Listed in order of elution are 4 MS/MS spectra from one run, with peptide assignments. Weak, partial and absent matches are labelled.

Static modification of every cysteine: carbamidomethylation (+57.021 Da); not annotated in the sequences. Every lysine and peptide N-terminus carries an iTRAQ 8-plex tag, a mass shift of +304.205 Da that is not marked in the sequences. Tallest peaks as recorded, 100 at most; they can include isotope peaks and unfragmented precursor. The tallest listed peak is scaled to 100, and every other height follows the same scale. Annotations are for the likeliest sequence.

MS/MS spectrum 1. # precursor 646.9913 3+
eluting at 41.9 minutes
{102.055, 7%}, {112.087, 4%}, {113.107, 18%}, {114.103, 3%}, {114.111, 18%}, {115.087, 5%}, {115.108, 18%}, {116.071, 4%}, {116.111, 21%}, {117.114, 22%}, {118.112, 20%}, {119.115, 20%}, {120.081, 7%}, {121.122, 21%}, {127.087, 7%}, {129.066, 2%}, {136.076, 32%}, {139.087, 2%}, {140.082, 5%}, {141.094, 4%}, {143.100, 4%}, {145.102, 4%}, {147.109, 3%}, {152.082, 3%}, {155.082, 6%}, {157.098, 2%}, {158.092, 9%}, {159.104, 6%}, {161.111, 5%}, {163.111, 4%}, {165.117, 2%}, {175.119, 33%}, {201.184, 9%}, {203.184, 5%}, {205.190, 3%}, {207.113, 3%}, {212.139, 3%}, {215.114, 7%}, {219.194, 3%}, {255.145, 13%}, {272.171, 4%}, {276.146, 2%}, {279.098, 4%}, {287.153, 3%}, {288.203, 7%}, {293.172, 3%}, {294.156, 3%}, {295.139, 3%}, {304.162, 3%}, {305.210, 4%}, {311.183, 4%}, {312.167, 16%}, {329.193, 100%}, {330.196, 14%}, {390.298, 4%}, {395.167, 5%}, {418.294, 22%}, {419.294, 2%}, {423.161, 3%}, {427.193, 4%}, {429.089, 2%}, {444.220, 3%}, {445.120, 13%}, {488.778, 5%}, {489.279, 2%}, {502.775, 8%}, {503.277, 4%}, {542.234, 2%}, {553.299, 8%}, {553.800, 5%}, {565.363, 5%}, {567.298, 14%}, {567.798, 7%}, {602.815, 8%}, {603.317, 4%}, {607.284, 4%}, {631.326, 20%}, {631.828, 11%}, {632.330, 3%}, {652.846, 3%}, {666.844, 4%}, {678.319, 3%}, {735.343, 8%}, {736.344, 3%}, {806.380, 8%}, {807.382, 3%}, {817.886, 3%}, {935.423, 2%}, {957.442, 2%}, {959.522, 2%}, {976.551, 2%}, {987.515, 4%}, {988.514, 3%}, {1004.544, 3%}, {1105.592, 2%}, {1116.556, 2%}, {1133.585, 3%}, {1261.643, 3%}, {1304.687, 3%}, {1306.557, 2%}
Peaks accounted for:
102.055 E immonium
112.087 R-NH3 immonium
113.107 tag reporter
114.103 tag reporter
114.111 tag reporter
115.108 tag reporter
116.111 tag reporter
117.114 tag reporter
118.112 tag reporter
119.115 tag reporter
121.122 tag reporter
127.087 GP-CO internal
129.066 AG internal
136.076 Y immonium
155.082 GP internal
158.092 y1-NH3
175.119 y1
255.145 y2-NH3
272.171 y2
279.098 YD internal
295.139 y5-H2O++
305.210 tag ion
311.183 y3-H2O
312.167 y3-NH3
329.193 y3
330.196 y3 M+1
390.298 a1
418.294 b1
419.294 b1 M+1
427.193 y4-NH3
444.220 y4
502.775 b6++
503.277 b6++ M+1
565.363 b2
567.298 b7++
567.798 b7++ M+1
602.815 b8++
603.317 b8++ M+1
607.284 y5
631.326 b9++
631.828 b9++ M+1
632.330 b9++ M+2
666.844 b10++
678.319 y6
735.343 y7
736.344 y7 M+1
806.380 y8
807.382 y8 M+1
935.423 y9
976.551 a6
987.515 b6-NH3
988.514 b6-NH3 M+1
1004.544 b6
1105.592 a7
1116.556 b7-NH3
1133.585 b7
1261.643 b9
Proposed sequence: IFRD(-18.01)GEEAGAYDGPR
How sure: 0.65
Other possibilities: IFRDGE(-18.01)EAGAYDGPR - 0.20
Protein: Protein disulfide-isomerase A3 (Pdia3, P11598)

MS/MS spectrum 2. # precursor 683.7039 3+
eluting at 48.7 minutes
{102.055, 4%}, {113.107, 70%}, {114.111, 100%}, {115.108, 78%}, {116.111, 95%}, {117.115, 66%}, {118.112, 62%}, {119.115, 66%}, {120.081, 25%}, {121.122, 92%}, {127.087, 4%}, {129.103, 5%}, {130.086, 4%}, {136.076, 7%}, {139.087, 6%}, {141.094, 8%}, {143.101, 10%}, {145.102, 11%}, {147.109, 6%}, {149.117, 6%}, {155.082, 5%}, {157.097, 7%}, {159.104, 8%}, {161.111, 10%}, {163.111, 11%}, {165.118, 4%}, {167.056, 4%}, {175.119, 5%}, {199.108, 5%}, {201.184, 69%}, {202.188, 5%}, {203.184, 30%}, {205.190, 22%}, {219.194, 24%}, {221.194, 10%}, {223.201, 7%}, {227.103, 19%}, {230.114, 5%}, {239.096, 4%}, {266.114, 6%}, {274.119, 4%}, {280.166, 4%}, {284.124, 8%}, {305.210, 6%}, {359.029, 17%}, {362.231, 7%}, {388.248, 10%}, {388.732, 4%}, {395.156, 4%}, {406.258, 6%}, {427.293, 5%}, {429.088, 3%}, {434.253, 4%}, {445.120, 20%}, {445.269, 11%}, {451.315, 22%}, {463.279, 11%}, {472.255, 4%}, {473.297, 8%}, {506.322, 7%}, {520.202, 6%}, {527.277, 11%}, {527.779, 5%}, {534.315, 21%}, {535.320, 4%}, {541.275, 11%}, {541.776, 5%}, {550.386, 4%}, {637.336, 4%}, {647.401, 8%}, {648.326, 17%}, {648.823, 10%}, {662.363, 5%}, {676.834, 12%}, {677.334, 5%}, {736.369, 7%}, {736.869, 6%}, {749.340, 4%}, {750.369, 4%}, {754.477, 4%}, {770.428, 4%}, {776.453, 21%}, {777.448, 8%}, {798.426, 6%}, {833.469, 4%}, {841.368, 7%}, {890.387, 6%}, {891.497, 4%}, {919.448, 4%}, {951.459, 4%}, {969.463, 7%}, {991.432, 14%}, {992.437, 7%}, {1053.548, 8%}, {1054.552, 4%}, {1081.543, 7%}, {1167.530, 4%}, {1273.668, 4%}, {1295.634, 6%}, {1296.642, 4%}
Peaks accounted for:
102.055 E immonium
113.107 tag reporter
114.111 tag reporter
115.108 tag reporter
116.111 tag reporter
117.115 tag reporter
118.112 tag reporter
119.115 tag reporter
121.122 tag reporter
305.210 tag ion
406.258 b1
445.269 b2-H2O
451.315 y1
463.279 b2
506.322 a3
534.315 b3
535.320 b3 M+1
550.386 y2
637.336 y9++
647.401 b4
754.477 y4
776.453 b5
777.448 b5 M+1
833.469 b6
1053.548 a8
1054.552 a8 M+1
1081.543 b8
1273.668 y9
1295.634 b10
1296.642 b10 M+1
Proposed sequence: TGALEGPEVDGFVK with a sodium ion in place of a proton (+21.982 Da) (unlocalised)
How sure: 0.90
Other possibilities: none close
Protein: Secretagogin (Scgn, Q6R556)

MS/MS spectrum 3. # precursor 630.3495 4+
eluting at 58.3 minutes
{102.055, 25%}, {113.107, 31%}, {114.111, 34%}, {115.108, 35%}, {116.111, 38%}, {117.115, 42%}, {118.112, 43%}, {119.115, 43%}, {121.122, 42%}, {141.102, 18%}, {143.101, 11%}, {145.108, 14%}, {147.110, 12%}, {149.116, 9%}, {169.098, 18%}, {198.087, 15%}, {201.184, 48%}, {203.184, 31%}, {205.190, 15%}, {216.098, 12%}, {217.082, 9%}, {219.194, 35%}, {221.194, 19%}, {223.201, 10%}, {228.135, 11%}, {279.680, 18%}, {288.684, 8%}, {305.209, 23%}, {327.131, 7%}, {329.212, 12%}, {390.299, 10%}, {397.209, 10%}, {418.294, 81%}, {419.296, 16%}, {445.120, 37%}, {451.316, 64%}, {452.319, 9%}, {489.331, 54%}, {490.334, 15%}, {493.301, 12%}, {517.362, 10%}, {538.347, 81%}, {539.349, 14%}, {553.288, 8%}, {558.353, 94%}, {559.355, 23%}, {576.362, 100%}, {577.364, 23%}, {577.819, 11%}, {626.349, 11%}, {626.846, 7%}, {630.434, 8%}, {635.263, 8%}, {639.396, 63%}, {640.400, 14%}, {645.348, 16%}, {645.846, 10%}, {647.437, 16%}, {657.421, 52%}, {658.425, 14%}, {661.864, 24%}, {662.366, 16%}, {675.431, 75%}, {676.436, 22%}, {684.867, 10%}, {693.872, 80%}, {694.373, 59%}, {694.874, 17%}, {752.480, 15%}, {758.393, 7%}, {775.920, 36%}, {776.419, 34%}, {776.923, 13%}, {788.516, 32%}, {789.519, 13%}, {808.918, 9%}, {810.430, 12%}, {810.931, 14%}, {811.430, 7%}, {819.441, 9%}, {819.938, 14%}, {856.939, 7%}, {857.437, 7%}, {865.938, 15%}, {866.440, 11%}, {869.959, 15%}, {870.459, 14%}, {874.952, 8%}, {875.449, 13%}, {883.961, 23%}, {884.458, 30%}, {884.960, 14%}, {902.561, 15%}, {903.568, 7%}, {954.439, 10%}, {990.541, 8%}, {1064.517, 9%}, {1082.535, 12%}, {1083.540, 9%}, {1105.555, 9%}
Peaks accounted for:
102.055 E immonium
113.107 tag reporter
114.111 tag reporter
115.108 tag reporter
116.111 tag reporter
117.115 tag reporter
118.112 tag reporter
119.115 tag reporter
121.122 tag reporter
141.102 PA-CO internal
169.098 PA internal
198.087 NT-H2O internal
216.098 NT internal
228.135 LN internal
305.209 tag ion
390.299 a1
397.209 PALD internal
418.294 b1
419.296 b1 M+1
451.316 y1
452.319 y1 M+1
489.331 b2
490.334 b2 M+1
538.347 y2
539.349 y2 M+1
553.288 y7++
558.353 b3-H2O
559.355 b3-H2O M+1
576.362 b3
577.364 b3 M+1
635.263 PALDSE(+21.98) internal
639.396 y3
640.400 y3 M+1
645.348 y9++
645.846 y9++ M+1
647.437 a4
657.421 b4-H2O
658.425 b4-H2O M+1
675.431 b4
676.436 b4 M+1
684.867 y10-H2O++
693.872 y10++
694.373 y10++ M+1
694.874 y10++ M+2
752.480 y4
758.393 y11++
788.516 b5
789.519 b5 M+1
808.918 y12++
856.939 y13-H2O++
857.437 y13-H2O++ M+1
865.938 y13++
866.440 y13++ M+1
902.561 b6
903.568 b6 M+1
990.541 y6
1105.555 y7
Proposed sequence: LASVLNTEPALDSELTSK + a sodium ion in place of a proton (+21.982 Da) (site open)
How sure: 0.90
Other possibilities: none close

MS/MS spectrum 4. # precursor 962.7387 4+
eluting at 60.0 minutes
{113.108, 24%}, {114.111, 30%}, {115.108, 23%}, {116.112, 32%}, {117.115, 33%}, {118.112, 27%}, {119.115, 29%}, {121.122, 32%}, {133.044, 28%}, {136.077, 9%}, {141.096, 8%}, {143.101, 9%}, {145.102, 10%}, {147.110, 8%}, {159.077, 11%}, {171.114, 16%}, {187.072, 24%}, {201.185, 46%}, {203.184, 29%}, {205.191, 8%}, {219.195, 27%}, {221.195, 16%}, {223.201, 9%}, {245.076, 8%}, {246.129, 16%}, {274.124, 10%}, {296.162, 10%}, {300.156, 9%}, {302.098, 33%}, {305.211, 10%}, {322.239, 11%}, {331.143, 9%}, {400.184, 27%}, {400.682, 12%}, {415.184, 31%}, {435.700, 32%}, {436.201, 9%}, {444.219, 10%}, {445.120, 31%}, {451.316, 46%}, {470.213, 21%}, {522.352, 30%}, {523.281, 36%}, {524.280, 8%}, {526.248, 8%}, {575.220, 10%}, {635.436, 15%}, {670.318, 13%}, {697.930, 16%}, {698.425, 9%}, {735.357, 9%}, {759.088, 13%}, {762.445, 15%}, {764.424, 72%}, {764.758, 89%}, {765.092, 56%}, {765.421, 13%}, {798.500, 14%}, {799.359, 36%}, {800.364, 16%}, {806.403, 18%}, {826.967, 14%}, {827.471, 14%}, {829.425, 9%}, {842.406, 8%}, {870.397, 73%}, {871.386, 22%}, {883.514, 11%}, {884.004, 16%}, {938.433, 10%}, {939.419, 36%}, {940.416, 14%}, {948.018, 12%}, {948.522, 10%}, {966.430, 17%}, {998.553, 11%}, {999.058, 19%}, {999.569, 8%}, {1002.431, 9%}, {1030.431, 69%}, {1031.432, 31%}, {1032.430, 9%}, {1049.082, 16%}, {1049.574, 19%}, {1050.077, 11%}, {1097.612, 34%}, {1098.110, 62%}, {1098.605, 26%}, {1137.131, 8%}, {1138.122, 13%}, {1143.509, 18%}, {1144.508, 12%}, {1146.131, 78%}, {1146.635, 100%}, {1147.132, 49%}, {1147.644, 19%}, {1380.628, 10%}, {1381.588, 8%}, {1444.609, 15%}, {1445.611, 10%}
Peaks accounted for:
113.108 tag reporter
114.111 tag reporter
115.108 tag reporter
116.112 tag reporter
117.115 tag reporter
118.112 tag reporter
119.115 tag reporter
121.122 tag reporter
133.044 C(cam) immonium
136.077 Y immonium
159.077 GE-CO internal
171.114 LG internal
187.072 GE internal
245.076 ED internal
246.129 CL-CO internal
274.124 CL internal
296.162 PPT internal
300.156 LGE internal
302.098 GED internal
305.211 tag ion
331.143 CLG internal
415.184 LGED internal
451.316 y1
522.352 y2
523.281 b1
524.280 b1 M+1
526.248 PPTTE internal
635.436 y3
670.318 b2
697.930 y10++
698.425 y10++ M+1
735.357 b3-CH4SO
762.445 y11++
764.424 y18+++
764.758 y18+++ M+1
765.092 y18+++ M+2
765.421 y18+++ M+3
798.500 y4
799.359 b3
800.364 b3 M+1
806.403 b4-CH4SO
826.967 y12++
827.471 y12++ M+1
842.406 a4
870.397 b4
871.386 b4 M+1
883.514 y13++
884.004 y13++ M+1
948.018 y14++
948.522 y14++ M+1
966.430 b5-CH4SO
998.553 y15++
999.058 y15++ M+1
999.569 y15++ M+2
1002.431 a5
1030.431 b5
1031.432 b5 M+1
1032.430 b5 M+2
1049.082 y16++
1049.574 y16++ M+1
1050.077 y16++ M+2
1097.612 y17++
1098.110 y17++ M+1
1098.605 y17++ M+2
1137.131 y18-H2O++
1143.509 b6
1144.508 b6 M+1
1146.131 y18++
1146.635 y18++ M+1
1147.132 y18++ M+2
1147.644 y18++ M+3
1444.609 b9
1445.611 b9 M+1
Proposed sequence: W(+31.99)M(+15.99)EACLGEDLPPTTELEEGLRNGVYLAK
How sure: 0.90
Other possibilities: none close
PTMs: dioxidation on W1 and oxidation on M2
Chemical formula: C154[13C]14H267N41[15N]2O55S2

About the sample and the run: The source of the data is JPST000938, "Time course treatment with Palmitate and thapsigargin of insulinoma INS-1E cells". Biological source: Rattus rattus. Digestion of the proteins employed trypsin. Setup: LTQ Orbitrap Velos, HCD.